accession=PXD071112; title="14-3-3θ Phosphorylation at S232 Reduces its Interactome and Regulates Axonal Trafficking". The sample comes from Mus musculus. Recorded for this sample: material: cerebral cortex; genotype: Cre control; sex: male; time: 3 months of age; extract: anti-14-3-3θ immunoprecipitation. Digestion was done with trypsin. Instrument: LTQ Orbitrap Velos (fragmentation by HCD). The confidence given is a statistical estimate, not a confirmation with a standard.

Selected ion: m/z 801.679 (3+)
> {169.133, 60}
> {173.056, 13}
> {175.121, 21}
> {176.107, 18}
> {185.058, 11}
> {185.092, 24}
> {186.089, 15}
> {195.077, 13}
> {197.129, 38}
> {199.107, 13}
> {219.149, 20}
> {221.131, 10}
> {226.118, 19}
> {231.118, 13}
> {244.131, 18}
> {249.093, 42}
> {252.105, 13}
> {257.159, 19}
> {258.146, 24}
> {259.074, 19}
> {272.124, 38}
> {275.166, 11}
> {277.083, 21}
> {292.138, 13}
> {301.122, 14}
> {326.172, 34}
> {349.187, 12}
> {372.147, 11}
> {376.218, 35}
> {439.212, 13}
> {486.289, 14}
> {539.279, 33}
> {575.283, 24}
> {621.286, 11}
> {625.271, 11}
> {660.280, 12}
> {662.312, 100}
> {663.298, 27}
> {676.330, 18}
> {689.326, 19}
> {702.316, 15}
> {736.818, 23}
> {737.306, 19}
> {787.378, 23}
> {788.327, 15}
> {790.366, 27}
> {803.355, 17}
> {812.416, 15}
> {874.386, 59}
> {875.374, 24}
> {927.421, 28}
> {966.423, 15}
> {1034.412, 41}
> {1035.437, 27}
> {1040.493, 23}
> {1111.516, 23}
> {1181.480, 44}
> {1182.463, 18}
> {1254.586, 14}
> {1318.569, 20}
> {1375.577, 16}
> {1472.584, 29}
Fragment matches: y1 175.121, y3 349.187, y5 575.283, y6 662.312, y8 874.386, y9 1034.412, y10 1181.480, y11 1318.569, y12 1375.577, y13^2 736.818, b2 277.083, b2-18 259.074, a2 249.093, int(EPV) 326.172, int(PGHF) 439.212
Potential peptides: {"M(+15.99)EPVELDTPGHFC(+57.02)PDSPESSR": "confident, 99%"}
Formula: C100H151N27O38S2
Monoisotopic mass: 2402.0155 Da
Intensity explained: 34%
Bond coverage: 11 of 20
Organism: Mus musculus